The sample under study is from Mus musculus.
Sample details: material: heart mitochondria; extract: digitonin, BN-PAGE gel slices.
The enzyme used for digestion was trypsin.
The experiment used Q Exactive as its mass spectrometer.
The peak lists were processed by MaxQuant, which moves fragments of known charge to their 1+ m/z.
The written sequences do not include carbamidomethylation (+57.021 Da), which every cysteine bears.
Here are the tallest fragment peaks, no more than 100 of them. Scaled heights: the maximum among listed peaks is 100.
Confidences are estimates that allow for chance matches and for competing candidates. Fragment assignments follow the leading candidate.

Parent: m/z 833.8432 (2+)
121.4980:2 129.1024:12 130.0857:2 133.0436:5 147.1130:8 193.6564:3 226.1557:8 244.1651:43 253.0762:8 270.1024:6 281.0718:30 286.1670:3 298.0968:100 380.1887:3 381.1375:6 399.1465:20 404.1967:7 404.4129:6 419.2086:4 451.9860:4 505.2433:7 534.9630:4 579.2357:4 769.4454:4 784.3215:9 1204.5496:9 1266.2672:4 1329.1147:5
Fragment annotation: 129.1024 is y1-18 | 130.0857 is y1-17 | 133.0436 is a1 | 147.1130 is y1 | 226.1557 is y2-18 | 244.1651 is y2 | 270.1024 is a2 | 298.0968 is b2 | 381.1375 is b3-18 | 399.1465 is b3 | 404.1967 is y3 | 505.2433 is y4 | 1204.5496 is y10-64
Peptide candidates:
- CHTIM(+15.99)NCTQTCPK (0.99)
Modified residues: oxidation on M5
Formula: C64H107N21O23S4
Theoretical neutral mass: 1665.6732 Da
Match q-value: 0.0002